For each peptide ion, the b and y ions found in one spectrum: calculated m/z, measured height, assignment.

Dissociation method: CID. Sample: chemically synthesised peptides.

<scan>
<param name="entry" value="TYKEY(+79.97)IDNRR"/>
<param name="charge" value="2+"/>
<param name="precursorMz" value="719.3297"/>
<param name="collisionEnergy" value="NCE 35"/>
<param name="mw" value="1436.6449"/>
<moz>265.118 331.220 393.213 445.263 458.705 522.256 523.227 554.223 560.290 587.274 632.274 668.806 673.374 765.286 878.370 916.404 993.396 1045.446 1107.439 1173.541 1263.541</moz>
<rel>300 500 700 7202 400 2400 700 100 1600 10000 400 2000 1600 2200 1600 4800 9702 5801 300 1500 1600</rel>
<annotation>"b2" "y2" "b3" "y3" "y6^2+" "b4" "y7^2+" "b8^2+" "y4" "y8^2+" "b9^2+" "y9^2+" "y5" "b5" "b6" "y6" "b7" "y7" "b8" "y8" "b9"</annotation>
</scan>

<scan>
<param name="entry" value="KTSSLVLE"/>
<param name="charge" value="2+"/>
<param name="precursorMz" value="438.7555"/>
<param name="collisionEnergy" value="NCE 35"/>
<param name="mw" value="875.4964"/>
<moz>148.060 261.145 360.213 365.229 517.298 616.366 647.361 729.451</moz>
<rel>3333 7222 3333 1666 1666 9443 1666 10000</rel>
<annotation>"y1" "y2" "y3" "b7^2+" "b5" "b6" "y6" "b7"</annotation>
</scan>

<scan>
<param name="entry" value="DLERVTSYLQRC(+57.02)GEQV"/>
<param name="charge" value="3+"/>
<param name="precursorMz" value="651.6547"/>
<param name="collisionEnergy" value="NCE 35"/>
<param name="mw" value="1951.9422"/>
<moz>229.118 246.145 257.635 357.693 358.161 375.187 432.209 438.703 482.740 495.245 539.282 576.777 592.240 603.312 613.330 620.293 670.817 681.362 714.378 748.341 761.378 789.888 798.402 801.410 854.410 862.923 876.399 918.439 919.465 964.473 989.483 1077.557</moz>
<rel>500 1000 100 400 400 200 200 200 500 300 1100 300 2000 1600 2100 1100 100 4600 400 900 1801 1600 200 900 8101 300 1000 10000 4099 700 200 200</rel>
<annotation>"b2" "y2" "b4^2+" "b6^2+" "b3" "y3" "y4" "y7^2+" "b8^2+" "y8^2+" "b9^2+" "y9^2+" "y5" "b10^2+" "b5" "y10^2+" "y11^2+" "b11^2+" "b6" "y6" "b12^2+" "b13^2+" "y13^2+" "b7" "b14^2+" "y14^2+" "y7" "b15^2+" "y15^2+" "b8" "y8" "b9"</annotation>
</scan>

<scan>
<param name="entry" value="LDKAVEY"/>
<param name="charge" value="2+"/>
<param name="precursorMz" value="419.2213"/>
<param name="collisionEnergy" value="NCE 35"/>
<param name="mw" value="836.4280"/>
<moz>182.081 229.118 305.166 311.124 328.684 357.213 362.679 410.192 428.250 481.229 527.319 609.324 656.361 724.351</moz>
<rel>6401 1100 200 500 800 200 200 3601 200 300 1700 2800 10000 3101</rel>
<annotation>"y1" "b2" "y5^2+" "y2" "b6^2+" "b3" "y6^2+" "y3" "b4" "y4" "b5" "y5" "b6" "y6"</annotation>
</scan>

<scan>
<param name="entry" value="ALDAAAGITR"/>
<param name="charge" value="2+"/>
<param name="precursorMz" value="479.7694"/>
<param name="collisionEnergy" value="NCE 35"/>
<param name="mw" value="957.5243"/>
<moz>175.119 185.128 276.167 300.155 330.195 371.193 387.709 389.251 442.230 444.251 446.272 513.267 517.309 570.288 588.346 659.383 683.372 774.410 784.420</moz>
<rel>600 2000 2300 2200 200 2000 600 1500 5298 400 10000 6699 8398 1100 4700 3301 1899 7700 800</rel>
<annotation>"y1" "b2" "y2" "b3" "y7^2+" "b4" "y8^2+" "y3" "b5" "y9^2+" "y4" "b6" "y5" "b7" "y6" "y7" "b8" "y8" "b9"</annotation>
</scan>

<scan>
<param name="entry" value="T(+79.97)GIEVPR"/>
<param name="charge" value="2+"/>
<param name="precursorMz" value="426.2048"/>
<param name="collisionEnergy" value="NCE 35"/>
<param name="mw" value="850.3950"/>
<moz>175.119 272.172 307.187 352.127 371.240 481.169 500.283 580.238 613.367 670.388</moz>
<rel>100 2900 100 7202 2100 1200 10000 1801 100 100</rel>
<annotation>"y1" "y2" "y5^2+" "b3" "y3" "b4" "y4" "b5" "y5" "y6"</annotation>
</scan>

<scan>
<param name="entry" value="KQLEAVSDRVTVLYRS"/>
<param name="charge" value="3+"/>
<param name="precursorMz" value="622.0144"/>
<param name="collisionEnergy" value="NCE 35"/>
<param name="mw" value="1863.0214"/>
<moz>257.161 370.245 425.214 497.296 499.287 514.280 538.298 554.809 563.814 598.325 637.367 647.859 669.393 683.378 720.414 738.414 747.899 801.946 804.441 837.483 868.471 871.452 879.997</moz>
<rel>100 100 200 1100 100 200 200 200 100 900 200 700 100 1300 100 400 2800 100 5000 200 10000 300 100</rel>
<annotation>"b2" "b3" "y3" "y8^2+" "b4" "b9^2+" "y4" "y9^2+" "b10^2+" "y10^2+" "y5" "y11^2+" "b6" "y12^2+" "b13^2+" "y6" "y13^2+" "b14^2+" "y14^2+" "y7" "y15^2+" "b8" "b15^2+"</annotation>
</scan>

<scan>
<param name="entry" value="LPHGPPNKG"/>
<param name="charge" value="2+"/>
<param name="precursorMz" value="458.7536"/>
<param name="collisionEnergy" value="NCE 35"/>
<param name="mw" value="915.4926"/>
<moz>348.203 353.685 402.212 405.224 415.230 421.238 512.283 569.304 706.363 713.373</moz>
<rel>200 10000 300 200 100 700 300 500 200 100</rel>
<annotation>"b3" "y7^2+" "y8^2+" "b4" "y4" "b8^2+" "y5" "y6" "y7" "b7"</annotation>
</scan>

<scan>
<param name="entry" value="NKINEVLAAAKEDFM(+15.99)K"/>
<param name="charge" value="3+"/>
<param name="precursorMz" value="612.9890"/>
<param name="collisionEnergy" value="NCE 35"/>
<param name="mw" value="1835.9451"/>
<moz>243.145 300.161 343.147 349.695 356.229 406.237 407.194 441.217 441.756 442.713 470.272 477.274 478.231 512.793 513.750 556.244 570.292 576.840 599.315 619.826 641.362 684.347 685.286 698.383 698.875 741.369 772.409 797.911 811.467 813.381 845.927 861.958 882.504 884.418 953.541 955.455 1024.579 1026.492 1139.577</moz>
<rel>300 200 400 100 900 300 200 1400 900 400 400 100 300 400 800 1300 900 1600 700 200 400 900 1200 700 2400 10000 600 1200 1500 1000 900 1400 600 800 500 500 500 300 200</rel>
<annotation>"b2" "b5^2+" "y5^2+" "b6^2+" "b3" "b7^2+" "y6^2+" "y3" "b8^2+" "y7^2+" "b4" "b9^2+" "y8^2+" "b10^2+" "y9^2+" "y4" "y10^2+" "b11^2+" "b5" "y11^2+" "b12^2+" "y12^2+" "y5" "b6" "b13^2+" "y13^2+" "b14^2+" "y14^2+" "b7" "y6" "b15^2+" "y15^2+" "b8" "y7" "b9" "y8" "b10" "y9" "y10"</annotation>
</scan>

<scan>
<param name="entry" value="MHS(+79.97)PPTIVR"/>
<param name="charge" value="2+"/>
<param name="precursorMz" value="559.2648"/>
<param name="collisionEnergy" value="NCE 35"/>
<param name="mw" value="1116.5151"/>
<moz>175.119 269.107 274.187 341.716 387.271 436.105 472.209 488.319 493.745 533.158 585.372 682.425 849.423 943.411 986.482</moz>
<rel>200 3201 200 200 100 2100 100 200 2300 100 300 10000 3000 300 100</rel>
<annotation>"y1" "b2" "y2" "y6^2+" "y3" "b3" "b8^2+" "y4" "y8^2+" "b4" "y5" "y6" "y7" "b8" "y8"</annotation>
</scan>